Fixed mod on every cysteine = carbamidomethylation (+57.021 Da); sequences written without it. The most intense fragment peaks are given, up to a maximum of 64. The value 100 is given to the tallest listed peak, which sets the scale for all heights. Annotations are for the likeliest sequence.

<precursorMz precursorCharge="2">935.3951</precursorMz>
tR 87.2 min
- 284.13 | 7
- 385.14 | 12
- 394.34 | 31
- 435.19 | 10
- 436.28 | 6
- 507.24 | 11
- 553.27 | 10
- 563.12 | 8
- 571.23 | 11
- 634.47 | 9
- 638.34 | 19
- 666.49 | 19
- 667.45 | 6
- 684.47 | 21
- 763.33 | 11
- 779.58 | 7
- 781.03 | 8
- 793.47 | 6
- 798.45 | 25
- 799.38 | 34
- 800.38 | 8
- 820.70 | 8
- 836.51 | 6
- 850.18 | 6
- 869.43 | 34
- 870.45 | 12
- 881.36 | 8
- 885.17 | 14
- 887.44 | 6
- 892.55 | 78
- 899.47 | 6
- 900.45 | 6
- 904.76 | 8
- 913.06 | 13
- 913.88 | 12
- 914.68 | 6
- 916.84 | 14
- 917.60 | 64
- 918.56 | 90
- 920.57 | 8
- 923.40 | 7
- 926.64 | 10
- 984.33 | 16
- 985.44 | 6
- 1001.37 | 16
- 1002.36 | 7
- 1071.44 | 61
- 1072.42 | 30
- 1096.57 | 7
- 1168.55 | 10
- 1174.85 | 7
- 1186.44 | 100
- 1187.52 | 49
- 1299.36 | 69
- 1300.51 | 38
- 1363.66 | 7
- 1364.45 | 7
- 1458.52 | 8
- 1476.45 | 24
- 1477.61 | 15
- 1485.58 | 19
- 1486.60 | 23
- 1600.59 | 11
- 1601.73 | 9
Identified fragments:
y3 394.34
y4 507.24
y5 638.34
y6 798.45
y7 869.43
y8 984.33
y9 1071.44
y10 1186.44
y11 1299.36
y12 1485.58
y13 1600.59
y14^2 836.51
y15^2 885.17
b4 385.14
b5 571.23
b6 684.47
b7 799.38
b9 1001.37
b12 1363.66
b13 1476.45
y10-H2O 1168.55
b5-H2O 553.27
b6-H2O 666.49
b13-H2O 1458.52
parent-H2O^2 926.64
b6-H2O iso1 667.45
b7 iso1 800.38
y7 iso1 870.45
y8 iso1 985.44
b9 iso1 1002.36
y10 iso1 1187.52
y11 iso1 1300.51
b13 iso1 1477.61
y13 iso1 1601.73
Top hit: TPADWIDSDACMICSK, confident, 99%
Modifications: only the fixed ones
Theoretical neutral mass: 1868.7743 Da
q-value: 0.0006
Source protein: Vacuolar protein sorting-associated protein 27 (VPS27, P40343)
Residues: 166-181

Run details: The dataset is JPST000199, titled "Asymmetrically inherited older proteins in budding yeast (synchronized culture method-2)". The sample was prepared from Saccharomyces cerevisiae. Experimental condition: run type: fraction series; material: daughter cells; time: one synchronized cell cycle from virgin G1 cells; fraction: 2. The digestion used trypsin. Acquisition instrument: LTQ Orbitrap. Expect fragment mass errors of up to 0.5 m/z.